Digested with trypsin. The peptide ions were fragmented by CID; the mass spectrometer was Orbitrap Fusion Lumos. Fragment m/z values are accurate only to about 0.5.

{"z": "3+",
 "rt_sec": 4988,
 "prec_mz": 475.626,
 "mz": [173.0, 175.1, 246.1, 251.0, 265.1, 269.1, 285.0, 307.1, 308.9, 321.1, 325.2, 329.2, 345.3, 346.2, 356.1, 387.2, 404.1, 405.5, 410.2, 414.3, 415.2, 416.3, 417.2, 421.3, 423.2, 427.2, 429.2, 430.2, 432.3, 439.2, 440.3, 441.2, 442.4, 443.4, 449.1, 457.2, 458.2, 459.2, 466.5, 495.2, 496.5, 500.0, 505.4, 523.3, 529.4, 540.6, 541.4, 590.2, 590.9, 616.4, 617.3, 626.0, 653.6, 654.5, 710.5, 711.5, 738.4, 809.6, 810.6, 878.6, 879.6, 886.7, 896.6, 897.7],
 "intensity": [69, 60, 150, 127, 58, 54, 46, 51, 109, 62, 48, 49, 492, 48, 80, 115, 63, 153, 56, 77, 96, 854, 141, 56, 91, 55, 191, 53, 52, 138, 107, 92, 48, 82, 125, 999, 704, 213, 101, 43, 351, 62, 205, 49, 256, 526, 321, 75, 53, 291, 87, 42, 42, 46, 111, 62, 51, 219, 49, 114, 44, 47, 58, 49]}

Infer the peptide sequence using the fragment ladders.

The precursor sits at m/z 475.626 with charge 3+, so the neutral mass is 1423.856 Da.

y ions: C-terminus first, starting mass water plus a proton (19.018):
y1 175.1: +156.1 = R
y2 246.1: +71.0 = A
y3 345.3: +99.2 = V
y4 416.3: +71.0 = A
y5 529.4: +113.1 = L/I
y6 616.4: +87.0 = S
The last y ion falls 808.5 short of MH+, which corresponds to an unread stretch

Reading from the N-terminal end, the b series starts at a proton (1.007):
b(n) 356.1: +355.1 = an unread stretch
b(n) 427.2: +71.1 = A
b(n) 653.6: +226.4 = a gap consistent with E + P, or L/I + L/I
b(n) 710.5: +56.9 = G
b(n) 809.6: +99.1 = V
b(n) 896.6: +87.0 = S

From these steps alone: [355.1 Da]A[226.4 Da]GVSLAVAR. L is written for L/I.

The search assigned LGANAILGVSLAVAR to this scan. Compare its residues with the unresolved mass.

LGAN weighs 355.186, for the gap of 355.1.
IL weighs 226.168, for the gap of 226.4.
The peptide's calculated mass is 1423.851 Da.

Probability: 0.99
Fragment ions:
- 175.1: y1
- 246.1: y2
- 308.9: y6^2+
- 345.3: y3
- 356.1: b4
- 387.2: y8^2+
- 405.5: b9^2+
- 410.2: b5-NH3
- 416.3: y4
- 417.2: y4 iso1
- 427.2: b5
- 443.4: y9^2+
- 449.1: b10^2+
- 496.5: b11-H2O^2+
- 500.0: y10^2+
- 505.4: b11^2+
- 529.4: y5
- 540.6: b12^2+ or b6
- 616.4: y6
- 617.3: y6 iso1
- 626.0: b14^2+
- 653.6: b7
- 710.5: b8
- 711.5: b8 iso1
- 809.6: b9
- 810.6: b9 iso1
- 878.6: b10-H2O
- 879.6: b10-H2O iso1
- 896.6: b10